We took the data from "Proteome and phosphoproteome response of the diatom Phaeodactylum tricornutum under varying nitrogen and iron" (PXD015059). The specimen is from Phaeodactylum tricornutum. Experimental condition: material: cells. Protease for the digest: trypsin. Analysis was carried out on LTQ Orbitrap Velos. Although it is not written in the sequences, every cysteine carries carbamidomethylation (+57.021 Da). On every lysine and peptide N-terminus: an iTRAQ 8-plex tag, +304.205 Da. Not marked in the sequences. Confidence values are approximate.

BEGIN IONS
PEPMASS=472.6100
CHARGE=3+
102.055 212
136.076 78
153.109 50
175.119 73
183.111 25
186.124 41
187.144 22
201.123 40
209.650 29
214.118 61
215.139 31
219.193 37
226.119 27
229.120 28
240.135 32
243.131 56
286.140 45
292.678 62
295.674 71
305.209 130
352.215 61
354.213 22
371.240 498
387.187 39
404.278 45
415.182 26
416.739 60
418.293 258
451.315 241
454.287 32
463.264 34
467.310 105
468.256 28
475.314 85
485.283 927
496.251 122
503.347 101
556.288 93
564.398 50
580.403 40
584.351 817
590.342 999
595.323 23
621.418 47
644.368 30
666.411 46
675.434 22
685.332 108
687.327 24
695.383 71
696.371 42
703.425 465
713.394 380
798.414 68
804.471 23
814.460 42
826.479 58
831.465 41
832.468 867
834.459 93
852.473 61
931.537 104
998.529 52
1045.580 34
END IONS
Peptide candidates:
- IGDLEVNPVR | secure
Modified residues: only the fixed ones
Formula: C55[13C]7H106N17[15N]O19
Calculated mass: 1414.8087 Da
Cleavages seen: 8 of 9
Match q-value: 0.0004
Source protein: Tr-type G domain-containing protein (PTTT1_LOCUS16982, A0A8J9S732)
Organism: Phaeodactylum tricornutum
Residues whose order the peaks leave open: P8-V9
Identified fragments: immonium E (102.06); y1 (175.12); y3++ (186.12); int. DL-CO (201.12); int. VN (214.12); int. DL (229.12); int. GDL (286.14); y5++ (292.68); y3-NH3 (354.21); y3 (371.24); int. GDLE (415.18); b1 (418.29); y4-NH3 (468.26); b2 (475.31); y4 (485.28); y5 (584.35); b3 (590.34); a4 (675.43); y6-H2O (695.38); y6-NH3 (696.37); b4 (703.43); y6 (713.39); a5 (804.47); b5-H2O (814.46); y7 (826.48); b5 (832.47); b6 (931.54); y9 (998.53); b7 (1045.58)